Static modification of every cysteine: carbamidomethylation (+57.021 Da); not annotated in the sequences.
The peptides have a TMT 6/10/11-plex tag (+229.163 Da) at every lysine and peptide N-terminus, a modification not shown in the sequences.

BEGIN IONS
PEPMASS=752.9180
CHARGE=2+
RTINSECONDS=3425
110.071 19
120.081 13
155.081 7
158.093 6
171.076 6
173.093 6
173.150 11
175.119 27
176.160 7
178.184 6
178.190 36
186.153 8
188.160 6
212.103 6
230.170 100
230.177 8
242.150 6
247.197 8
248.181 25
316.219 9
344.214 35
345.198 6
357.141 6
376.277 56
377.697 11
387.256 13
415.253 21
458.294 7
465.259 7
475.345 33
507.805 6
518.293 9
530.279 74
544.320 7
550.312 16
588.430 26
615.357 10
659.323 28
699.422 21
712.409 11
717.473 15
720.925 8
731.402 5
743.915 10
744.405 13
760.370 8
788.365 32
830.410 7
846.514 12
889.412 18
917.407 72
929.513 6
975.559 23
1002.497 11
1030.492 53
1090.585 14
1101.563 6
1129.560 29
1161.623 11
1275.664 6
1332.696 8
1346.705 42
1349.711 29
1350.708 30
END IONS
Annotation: [(230.170, "whole tag"), (316.219, "a1+"), (344.214, "b1+"), (376.277, "y1+"), (387.256, "a2+"), (415.253, "b2+"), (475.345, "y2+"), (530.279, "b3+"), (588.430, "y3+"), (659.323, "b4+"), (717.473, "y4+"), (743.915, "prec-H2O++"), (744.405, "prec-NH3++"), (760.370, "a5+"), (788.365, "b5+"), (846.514, "y5+"), (889.412, "a6+"), (917.407, "b6+"), (975.559, "y6+"), (1002.497, "a7+"), (1030.492, "b7+"), (1090.585, "y7+"), (1101.563, "a8+"), (1129.560, "b8+"), (1161.623, "y8+")]
First choice: NADQ(deam)EELVK
Estimated probability: 0.99
PTMs: deamidation on Q4
Molecular formula: C59[13C]8H111N13[15N]2O23
Cleavages seen: 8 of 8
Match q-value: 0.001
Protein match: Collagen alpha-3(VI) chain (COL6A3, P12111)
Location: 1372-1380
Species: Homo sapiens
Stretches of unproven order: none

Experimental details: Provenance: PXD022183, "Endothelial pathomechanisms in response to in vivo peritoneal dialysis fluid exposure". The sample comes from Homo sapiens. Protease for the digest: trypsin. Spectra from Q Exactive, fragmentation method HCD.